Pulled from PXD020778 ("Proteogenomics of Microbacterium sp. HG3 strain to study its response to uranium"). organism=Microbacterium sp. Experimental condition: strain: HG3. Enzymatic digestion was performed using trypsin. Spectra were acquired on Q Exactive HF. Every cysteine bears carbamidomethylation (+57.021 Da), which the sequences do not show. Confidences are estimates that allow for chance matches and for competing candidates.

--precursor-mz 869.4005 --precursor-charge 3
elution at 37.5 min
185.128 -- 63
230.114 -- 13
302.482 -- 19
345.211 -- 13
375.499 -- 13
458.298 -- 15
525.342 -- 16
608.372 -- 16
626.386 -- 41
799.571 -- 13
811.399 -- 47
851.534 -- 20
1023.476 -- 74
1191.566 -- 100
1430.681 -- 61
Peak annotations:
811.399 → y(7)
1023.476 → y(9)
1191.566 → y(11)
1430.681 → y(14)
185.128 → b(2)
230.114 → TQ internal
Top hit: ALSADGETQTSDPAAPAPDGAQGWHR - 60%; alternatively other - 40%